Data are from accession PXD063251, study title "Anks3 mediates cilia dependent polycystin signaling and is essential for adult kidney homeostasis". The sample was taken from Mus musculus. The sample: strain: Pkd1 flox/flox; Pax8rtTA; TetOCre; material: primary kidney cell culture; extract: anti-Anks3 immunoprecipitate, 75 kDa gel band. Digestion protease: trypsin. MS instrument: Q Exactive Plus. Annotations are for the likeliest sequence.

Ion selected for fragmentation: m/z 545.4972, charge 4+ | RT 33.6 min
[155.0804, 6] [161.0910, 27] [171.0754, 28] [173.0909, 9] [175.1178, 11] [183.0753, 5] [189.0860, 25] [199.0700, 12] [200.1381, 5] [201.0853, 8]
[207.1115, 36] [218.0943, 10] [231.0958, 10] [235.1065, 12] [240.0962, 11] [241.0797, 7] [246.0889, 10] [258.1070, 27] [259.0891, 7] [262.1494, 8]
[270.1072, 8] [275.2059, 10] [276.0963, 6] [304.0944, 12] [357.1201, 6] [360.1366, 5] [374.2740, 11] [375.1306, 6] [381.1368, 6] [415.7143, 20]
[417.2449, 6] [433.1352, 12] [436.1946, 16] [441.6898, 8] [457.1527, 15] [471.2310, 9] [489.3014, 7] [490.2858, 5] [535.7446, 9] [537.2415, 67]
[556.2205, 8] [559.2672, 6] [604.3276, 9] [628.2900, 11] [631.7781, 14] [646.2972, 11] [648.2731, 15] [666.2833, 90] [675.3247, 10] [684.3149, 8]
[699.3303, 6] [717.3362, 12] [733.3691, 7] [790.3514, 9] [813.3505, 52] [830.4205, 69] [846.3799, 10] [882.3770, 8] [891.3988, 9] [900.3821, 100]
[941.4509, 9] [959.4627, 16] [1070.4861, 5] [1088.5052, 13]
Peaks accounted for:
ion	m/z
AE-CO internal	173.0909
AE-H2O internal	183.0753
b2	200.1381
AE internal	201.0853
AC(pam)-CO internal	218.0943
TE internal	231.0958
EE-H2O internal	241.0797
AC(pam) internal	246.0889
EE internal	259.0891
y2	275.2059
C(pam)E internal	304.0944
EAC(pam)-H2O internal	357.1201
TEE internal	360.1366
y3	374.2740
EAC(pam) internal	375.1306
y7++	415.7143
C(pam)EE internal	433.1352
PEDD internal	457.1527
y8-H2O++	471.2310
y4	489.3014
PEDDV internal	556.2205
b5	559.2672
y5	604.3276
b6-H2O	628.2900
y10++	631.7781
b6	646.2972
PEDDVK internal	684.3149
b7-H2O	699.3303
b7	717.3362
y6	733.3691
y7	830.4205
b8	846.3799
b9-NH3	900.3821
y8-H2O	941.4509
y8	959.4627
y9-H2O	1070.4861
y9	1088.5052
Ranked matches:
1. AKTEESAEAC(pam)EEPEDDVKK, 90%
Calculated mass: 2177.9634 Da
Intensity explained: 48%
Bonds covered: 14 of 18
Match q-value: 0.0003
Taxon: Mus musculus
Precursor neutral mass: 2177.960 Da
Order taken from the database: A1-K2, T3-E5